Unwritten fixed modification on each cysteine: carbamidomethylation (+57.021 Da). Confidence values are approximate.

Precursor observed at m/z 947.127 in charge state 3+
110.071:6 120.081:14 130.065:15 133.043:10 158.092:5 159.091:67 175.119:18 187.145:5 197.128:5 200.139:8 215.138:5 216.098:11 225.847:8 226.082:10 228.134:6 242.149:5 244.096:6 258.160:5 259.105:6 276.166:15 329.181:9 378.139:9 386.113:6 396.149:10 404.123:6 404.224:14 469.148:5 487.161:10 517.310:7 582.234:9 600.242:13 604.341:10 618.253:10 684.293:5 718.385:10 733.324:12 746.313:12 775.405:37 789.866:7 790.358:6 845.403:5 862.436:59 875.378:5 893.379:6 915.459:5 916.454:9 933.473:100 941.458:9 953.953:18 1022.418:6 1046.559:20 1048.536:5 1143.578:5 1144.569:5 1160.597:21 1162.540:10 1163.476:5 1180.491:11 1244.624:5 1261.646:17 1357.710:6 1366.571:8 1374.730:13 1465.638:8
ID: ENCTLQFESAWVLTNIASGNSLQTR
Reliability: near certain
Modified residues: only the fixed ones
Formula: C121H191N35O42S
Calculated monoisotopic mass: 2838.3607 Da
Matched intensity: 82%
Backbone bonds with an ion: 20 of 24
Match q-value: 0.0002
Species: Homo sapiens
Observed mass: 2838.359 Da
Fragment annotation:
110.071 6 ?
120.081 14 immonium F
130.065 15 ?
133.043 10 immonium C(cam)
158.092 5 y1-NH3+
159.091 67 immonium W
175.119 18 y1+
187.145 5 int(TL-CO)
197.128 5 int(TL-H2O)
200.139 8 int(NI-CO)
215.138 5 int(TL)
216.098 11 a2+
225.847 8 ?
226.082 10 b2-H2O+
228.134 6 int(NI)
242.149 5 int(LQ)
244.096 6 ?
258.160 5 ?
259.105 6 int(SGN)
276.166 15 y2+
329.181 9 int(LTN)
378.139 9 ?
386.113 6 b3-H2O+
396.149 10 ?
404.123 6 b3+
404.224 14 y3+
469.148 5 ?
487.161 10 b4-H2O+
517.310 7 y4+
582.234 9 ?
600.242 13 b5-H2O+
604.341 10 y5+
618.253 10 b5+
684.293 5 ?
718.385 10 y6+
733.324 12 ?
746.313 12 b6+
775.405 37 y7+
789.866 7 ?
790.358 6 ?
845.403 5 y8-NH3+
862.436 59 y8+
875.378 5 b7-H2O+
893.379 6 b7+
915.459 5 y9-H2O+
916.454 9 y9-NH3+
933.473 100 y9+
941.458 9 prec-NH3+++
953.953 18 ?
1022.418 6 b8+
1046.559 20 y10+
1048.536 5 ?
1143.578 5 y11-NH3+
1144.569 5 ?
1160.597 21 y11+
1162.540 10 ?
1163.476 5 b10-NH3+
1180.491 11 b10+
1244.624 5 y12-NH3+
1261.646 17 y12+
1357.710 6 y13-NH3+
1366.571 8 b11+
1374.730 13 y13+
1465.638 8 b12+

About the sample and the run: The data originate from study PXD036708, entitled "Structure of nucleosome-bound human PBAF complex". The sample was sourced from Homo sapiens. Conditions of this sample: strain: Expi293F; material: purified recombinant PBAF complex bound to acetylated nucleosome; treatment: DSS cross-linking with ADP-BeF3. Proteins were proteolysed with trypsin. Fragmentation by HCD; spectra measured on Q Exactive.